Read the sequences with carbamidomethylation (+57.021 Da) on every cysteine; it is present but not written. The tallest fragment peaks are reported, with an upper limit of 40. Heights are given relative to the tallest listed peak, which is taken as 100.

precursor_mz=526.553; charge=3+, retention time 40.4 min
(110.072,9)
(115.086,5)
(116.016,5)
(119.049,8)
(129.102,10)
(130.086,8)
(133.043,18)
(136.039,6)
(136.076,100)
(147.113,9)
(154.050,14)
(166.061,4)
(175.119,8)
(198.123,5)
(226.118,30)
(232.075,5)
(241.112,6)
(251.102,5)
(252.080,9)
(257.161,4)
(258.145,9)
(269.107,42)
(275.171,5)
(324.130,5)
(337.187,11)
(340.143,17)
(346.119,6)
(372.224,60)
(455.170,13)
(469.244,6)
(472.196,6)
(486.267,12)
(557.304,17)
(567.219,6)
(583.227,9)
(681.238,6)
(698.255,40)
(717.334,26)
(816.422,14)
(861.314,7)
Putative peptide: MHADQDYCANPQK (confidence 0.99)
Modifications: only the fixed ones
Formula: C64H96N20O23S2
Intensity explained: 82%
Cleavages seen: 11 of 12
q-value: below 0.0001
Measured neutral mass: 1576.637 Da
Order taken from the database: M1-H2
Matched peaks:
110.072  H immonium
129.102  y1-H2O
130.086  y1-NH3
133.043  C(cam) immonium
136.076  Y immonium
147.113  y1
198.123  int. PQ-CO
226.118  int. PQ
232.075  int. CA
241.112  a2
257.161  y2-H2O
258.145  y2-NH3
269.107  b2
275.171  y2
324.130  int. HAD
340.143  b3
346.119  int. CAN
372.224  y3
455.170  b4
469.244  y4-NH3
486.267  y4
557.304  y5
583.227  b5
698.255  b6
717.334  y6
861.314  b7

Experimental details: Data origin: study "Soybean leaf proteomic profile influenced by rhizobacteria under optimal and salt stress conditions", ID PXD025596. The sample under study is from Glycine max. Conditions of this sample: material: leaf; setting: growth chamber, vermiculite; time: 28 days after planting. Digest: trypsin. Acquisition instrument: Q Exactive HF.